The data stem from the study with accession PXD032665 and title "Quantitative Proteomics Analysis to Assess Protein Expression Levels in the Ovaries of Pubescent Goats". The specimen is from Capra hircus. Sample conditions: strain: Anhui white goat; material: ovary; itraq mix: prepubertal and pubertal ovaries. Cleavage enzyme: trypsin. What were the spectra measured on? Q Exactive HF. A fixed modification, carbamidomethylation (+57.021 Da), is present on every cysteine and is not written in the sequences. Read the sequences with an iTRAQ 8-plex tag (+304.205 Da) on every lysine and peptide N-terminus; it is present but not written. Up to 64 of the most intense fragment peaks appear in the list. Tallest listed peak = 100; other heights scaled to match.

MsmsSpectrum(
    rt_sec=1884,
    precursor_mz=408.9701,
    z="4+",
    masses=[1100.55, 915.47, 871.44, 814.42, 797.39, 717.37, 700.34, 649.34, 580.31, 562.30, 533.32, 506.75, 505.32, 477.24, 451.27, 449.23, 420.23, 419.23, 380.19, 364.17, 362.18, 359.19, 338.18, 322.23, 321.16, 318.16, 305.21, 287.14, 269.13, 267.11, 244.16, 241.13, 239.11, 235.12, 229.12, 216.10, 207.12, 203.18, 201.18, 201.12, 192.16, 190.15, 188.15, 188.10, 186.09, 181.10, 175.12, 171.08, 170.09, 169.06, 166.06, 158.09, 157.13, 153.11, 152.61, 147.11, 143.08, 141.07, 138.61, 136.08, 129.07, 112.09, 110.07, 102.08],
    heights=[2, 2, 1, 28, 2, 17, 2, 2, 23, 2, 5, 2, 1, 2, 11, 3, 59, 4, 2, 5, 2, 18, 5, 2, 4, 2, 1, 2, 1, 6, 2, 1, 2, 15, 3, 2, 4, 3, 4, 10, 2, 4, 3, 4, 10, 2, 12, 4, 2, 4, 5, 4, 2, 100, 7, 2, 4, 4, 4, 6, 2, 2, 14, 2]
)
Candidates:
1. DIANTPHELYR (99%)
Molecular formula: C65[13C]7H113N20[15N]O22
Calculated mass: 1631.8574 Da
Precursor mass error: -3.7 ppm
Share of listed intensity explained: 46%
Cleavages seen: 8 of 10
From protein: Collagen alpha-2(VI) chain (COL6A2, A0A8C2NYL9)
Stretches of unproven order: D1-I2, A3-N4
Fragment assignments: H immonium (110.07) | R-NH3 immonium (112.09) | Y immonium (136.08) | y1-NH3 (158.09) | y1 (175.12) | internal-AN (186.09) | internal-NT-CO (188.10) | internal-PH-CO (207.12) | internal-NT (216.10) | internal-PH (235.12) | internal-HE-CO (239.11) | internal-HE (267.11) | internal-ANT-H2O (269.13) | internal-ANT (287.14) | y2-NH3 (321.16) | y2 (338.18) | y5++ (359.19) | internal-HEL-H2O (362.18) | internal-HEL (380.19) | y7-H2O++ (449.23) | y3 (451.27) | internal-PHEL (477.24) | a2 (505.32) | y8-NH3++ (506.75) | b2 (533.32) | y4-H2O (562.30) | y4 (580.31) | y5-NH3 (700.34) | y5 (717.37) | y6-NH3 (797.39) | y6 (814.42) | y7 (915.47) | y9 (1100.55)